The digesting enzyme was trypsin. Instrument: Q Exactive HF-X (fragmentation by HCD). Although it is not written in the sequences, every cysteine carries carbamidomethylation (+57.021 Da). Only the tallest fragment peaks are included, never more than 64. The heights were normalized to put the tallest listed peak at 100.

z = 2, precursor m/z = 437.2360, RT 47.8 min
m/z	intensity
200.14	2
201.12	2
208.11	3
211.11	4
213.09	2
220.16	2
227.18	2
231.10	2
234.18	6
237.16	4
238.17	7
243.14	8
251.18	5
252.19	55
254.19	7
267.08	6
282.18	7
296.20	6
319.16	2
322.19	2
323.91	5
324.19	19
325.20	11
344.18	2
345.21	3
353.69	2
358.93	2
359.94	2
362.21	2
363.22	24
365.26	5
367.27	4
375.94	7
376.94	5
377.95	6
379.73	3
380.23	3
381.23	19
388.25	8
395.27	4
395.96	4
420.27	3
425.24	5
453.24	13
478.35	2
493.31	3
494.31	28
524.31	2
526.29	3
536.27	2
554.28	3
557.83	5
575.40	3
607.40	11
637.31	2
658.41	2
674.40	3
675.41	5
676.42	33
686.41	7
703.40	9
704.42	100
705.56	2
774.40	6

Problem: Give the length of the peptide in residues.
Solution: Residue count: 7.

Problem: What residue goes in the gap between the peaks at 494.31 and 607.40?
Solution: For a gap of 113.09, the match is leucine or isoleucine (L/I), with residue mass 113.08.

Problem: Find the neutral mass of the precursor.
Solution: First m/z − 1.00728, then × 2: 872.457 Da.

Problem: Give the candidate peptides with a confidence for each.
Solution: VS[Phospho]IIETK[Label:2H(4)] (prob. 99%)

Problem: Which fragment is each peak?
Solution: y2-H2O at 234.18 | y2 at 252.19 | b2 at 267.08 | b3-H3PO4 at 282.18 | internal IET at 344.18 | y3-H2O at 363.22 | y3 at 381.23 | prec-H3PO4++ at 388.25 | b4-H3PO4 at 395.27 | y4 at 494.31 | b5-H3PO4 at 524.31 | y5 at 607.40 | y6-H3PO4 at 676.42 | y6 at 774.40

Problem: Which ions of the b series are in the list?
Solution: b2.

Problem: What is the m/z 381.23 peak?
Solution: m/z 381.23, ion y3, the last 3 residues (ETK), charge 1+.

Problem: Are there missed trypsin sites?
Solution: None.

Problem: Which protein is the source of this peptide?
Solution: Sentrin-specific protease 2 (SENP2, Q9HC62), residues 343 to 349.